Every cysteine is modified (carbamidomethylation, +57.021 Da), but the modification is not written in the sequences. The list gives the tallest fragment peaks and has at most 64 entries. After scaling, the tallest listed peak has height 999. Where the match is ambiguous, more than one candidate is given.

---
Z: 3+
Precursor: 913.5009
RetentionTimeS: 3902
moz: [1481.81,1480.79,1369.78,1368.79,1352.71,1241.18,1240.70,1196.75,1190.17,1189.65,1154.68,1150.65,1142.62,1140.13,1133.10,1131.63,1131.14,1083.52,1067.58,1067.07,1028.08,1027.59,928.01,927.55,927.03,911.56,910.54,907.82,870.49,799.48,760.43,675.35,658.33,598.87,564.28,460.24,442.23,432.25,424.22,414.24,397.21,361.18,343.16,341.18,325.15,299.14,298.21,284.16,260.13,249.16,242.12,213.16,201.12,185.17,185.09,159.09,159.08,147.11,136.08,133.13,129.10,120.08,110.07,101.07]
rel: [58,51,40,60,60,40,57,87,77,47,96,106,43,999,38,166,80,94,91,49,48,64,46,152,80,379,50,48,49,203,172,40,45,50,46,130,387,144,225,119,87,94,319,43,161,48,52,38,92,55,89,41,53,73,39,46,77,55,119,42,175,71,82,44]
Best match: TGTTVPESIHSFIGDGLVKPEALNKK
Estimated confidence: 90%
Calculated mass: 2737.4650 Da
Precursor error: +5.8 ppm
Intensity explained: 57%
Bonds covered: 9 of 25
Protein: Serine/threonine-protein kinase mTOR (MTOR, P42345)
Position in protein: 2471-2496
Neutral mass: 2737.481 Da
Order not shown by the fragments: T1-G2, P6-I9, H10-I13, G14-D15, G16-K19, P20-K25
Fragment ions:
ion	m/z
y1	147.11
y7	799.48
y11	1196.75
y11^2	598.87
y13	1368.79
y17^2	927.03
y21^2	1140.13
y22^2	1189.65
b2	159.08
b3	260.13
b4	361.18
b5	460.24
y1-H2O	129.10
y8-NH3	910.54
y21-H2O^2	1131.14
y21-NH3^2	1131.63
b3-H2O	242.12
b4-H2O	343.16
b5-H2O	442.23
b13-H2O	1352.71
a5	432.25
precursor-NH3^3	907.82
LV-CO internal	185.17
TV internal	201.12
LV internal	213.16
PESIH internal	564.28
immonium H	110.07
immonium F	120.08

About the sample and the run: Organism of origin: Homo sapiens. The sample: extract: whole proteome; method: triplex SILAC (light/medium/heavy), basic reversed-phase fractionation, Q Exactive; silac mix: light DMSO, medium lenalidomide 1 uM, heavy lenalidomide 10 uM; fraction: 21. Proteolysis was carried out with trypsin. The method of fragmentation was HCD.